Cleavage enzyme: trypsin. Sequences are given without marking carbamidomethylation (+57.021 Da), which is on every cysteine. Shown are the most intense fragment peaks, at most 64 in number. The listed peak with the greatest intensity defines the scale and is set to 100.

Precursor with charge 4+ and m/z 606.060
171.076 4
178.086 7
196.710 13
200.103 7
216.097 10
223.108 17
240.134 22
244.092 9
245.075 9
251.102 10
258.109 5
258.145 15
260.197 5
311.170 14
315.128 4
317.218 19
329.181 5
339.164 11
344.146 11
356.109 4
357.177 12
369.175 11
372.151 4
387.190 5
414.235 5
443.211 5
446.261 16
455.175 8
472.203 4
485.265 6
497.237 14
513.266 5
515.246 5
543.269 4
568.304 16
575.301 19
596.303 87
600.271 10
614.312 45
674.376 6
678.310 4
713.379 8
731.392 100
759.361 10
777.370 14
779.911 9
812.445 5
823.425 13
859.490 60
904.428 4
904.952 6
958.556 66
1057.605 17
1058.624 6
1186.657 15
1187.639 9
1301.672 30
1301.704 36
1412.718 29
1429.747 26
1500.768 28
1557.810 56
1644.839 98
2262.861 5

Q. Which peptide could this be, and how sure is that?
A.
- EKEAGVYSGAQDEVVKGVEEGLK (prob. 0.99)

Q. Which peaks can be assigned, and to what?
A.
ion	m/z
internal-AQ	200.103
internal-SGA	216.097
internal-YS-CO	223.108
b2-H2O	240.134
internal-QD	244.092
internal-DE	245.075
internal-YS	251.102
internal-EAG	258.109
b2	258.145
y2	260.197
internal-AQD	315.128
y3	317.218
y6-NH3 2+	329.181
internal-DEV	344.146
internal-EAGV	357.177
b3-H2O	369.175
internal-GAQD	372.151
b3	387.190
internal-KGVE	414.235
internal-DEVV	443.211
y4	446.261
internal-QDEV	472.203
b5-H2O	497.237
b5	515.246
y5	575.301
b6-H2O	596.303
b6	614.312
y6	674.376
y7-H2O	713.379
y7	731.392
b7-H2O	759.361
b7	777.370
y8	859.490
y9	958.556
y11	1186.657
y12	1301.704
y13-NH3	1412.718
y13	1429.747
y14	1500.768
y15	1557.810
y16	1644.839

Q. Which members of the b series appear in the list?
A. b2, b3, b5, b6 and b7.

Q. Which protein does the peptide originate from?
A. Catalase (SMACR_06468, A0A8S8ZN54), residues 681 to 703.

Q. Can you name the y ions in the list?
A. y2, y3, y4, y5, y6, y7, y8, y9, y11, y12, y13, y14, y15 and y16.